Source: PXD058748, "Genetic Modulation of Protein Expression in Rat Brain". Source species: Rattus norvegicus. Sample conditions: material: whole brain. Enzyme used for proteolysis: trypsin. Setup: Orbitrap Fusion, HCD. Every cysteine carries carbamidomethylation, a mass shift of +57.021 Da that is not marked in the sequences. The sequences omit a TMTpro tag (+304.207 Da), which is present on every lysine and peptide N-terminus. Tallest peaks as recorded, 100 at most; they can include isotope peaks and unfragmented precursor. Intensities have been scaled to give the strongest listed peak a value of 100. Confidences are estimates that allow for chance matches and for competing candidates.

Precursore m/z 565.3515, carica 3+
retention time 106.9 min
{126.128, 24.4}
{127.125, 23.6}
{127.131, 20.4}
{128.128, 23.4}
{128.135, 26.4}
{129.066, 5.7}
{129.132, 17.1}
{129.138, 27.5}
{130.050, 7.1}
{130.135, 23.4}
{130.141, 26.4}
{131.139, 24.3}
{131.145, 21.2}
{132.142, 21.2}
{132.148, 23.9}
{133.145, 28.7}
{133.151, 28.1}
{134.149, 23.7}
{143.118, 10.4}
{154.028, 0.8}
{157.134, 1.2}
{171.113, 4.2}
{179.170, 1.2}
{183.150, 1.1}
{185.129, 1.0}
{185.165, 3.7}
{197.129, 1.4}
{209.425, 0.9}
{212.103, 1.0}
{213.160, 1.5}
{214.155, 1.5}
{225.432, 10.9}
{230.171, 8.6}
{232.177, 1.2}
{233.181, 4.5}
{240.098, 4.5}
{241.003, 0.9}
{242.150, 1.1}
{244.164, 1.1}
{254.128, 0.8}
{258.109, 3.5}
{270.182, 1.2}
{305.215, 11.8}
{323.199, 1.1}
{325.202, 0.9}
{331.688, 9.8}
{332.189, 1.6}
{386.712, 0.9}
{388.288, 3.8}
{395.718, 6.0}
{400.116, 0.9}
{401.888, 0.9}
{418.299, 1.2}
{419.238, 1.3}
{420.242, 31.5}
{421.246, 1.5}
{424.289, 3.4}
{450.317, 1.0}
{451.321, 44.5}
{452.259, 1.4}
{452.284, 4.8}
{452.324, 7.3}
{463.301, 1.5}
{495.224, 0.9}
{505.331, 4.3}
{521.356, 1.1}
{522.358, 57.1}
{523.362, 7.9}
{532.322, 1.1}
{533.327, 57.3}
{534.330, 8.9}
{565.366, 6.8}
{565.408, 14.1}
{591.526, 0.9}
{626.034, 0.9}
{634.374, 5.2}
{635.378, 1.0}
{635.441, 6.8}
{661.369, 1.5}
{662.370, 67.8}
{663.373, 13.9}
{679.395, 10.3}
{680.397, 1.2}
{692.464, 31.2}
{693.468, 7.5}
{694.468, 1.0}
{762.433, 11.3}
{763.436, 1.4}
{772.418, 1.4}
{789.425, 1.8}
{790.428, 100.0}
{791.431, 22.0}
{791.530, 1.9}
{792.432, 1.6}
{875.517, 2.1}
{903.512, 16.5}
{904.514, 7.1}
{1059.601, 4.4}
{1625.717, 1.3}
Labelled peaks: 126.128 is tag reporter; 127.125 is tag reporter; 127.131 is tag reporter; 128.128 is tag reporter; 128.135 is tag reporter; 129.132 is tag reporter; 129.138 is tag reporter; 130.135 is tag reporter; 130.141 is tag reporter; 131.139 is tag reporter; 131.145 is tag reporter; 132.142 is tag reporter; 132.148 is tag reporter; 133.145 is tag reporter; 133.151 is tag reporter; 134.149 is tag reporter; 143.118 is int GI-CO; 157.134 is int IA-CO; 171.113 is int GI; 185.129 is int IA; 185.165 is int LV-CO; 213.160 is int LV; 214.155 is int QL-CO; 240.098 is int EQ-H2O; 242.150 is int QL; 258.109 is int EQ; 270.182 is int LVG; 305.215 is intact tag; 420.242 is b1; 421.246 is b1 13C; 451.321 is y1; 452.324 is y1 13C; 505.331 is a2; 522.358 is y2; 523.362 is y2 13C; 533.327 is b2; 534.330 is b2 13C; 634.374 is a3; 635.378 is a3 13C; 635.441 is y3; 662.370 is b3; 663.373 is b3 13C; 692.464 is y4; 693.468 is y4 13C; 694.468 is y4 13C2; 762.433 is a4; 763.436 is a4 13C; 772.418 is b4-H2O; 790.428 is b4; 791.431 is b4 13C; 791.530 is y5; 792.432 is b4 13C2; 875.517 is a5; 903.512 is b5; 904.514 is b5 13C; 1059.601 is b7
Assignment: DLEQLVGIAK (secure)
Modified residues: only the fixed ones | Calculated mass: 1693.0271 Da | Error: +3.3 ppm | Explained intensity: 88% | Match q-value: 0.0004 | Source protein: Sodium/calcium exchanger 2 (Slc8a2, P48768) | Protein positions: 330-339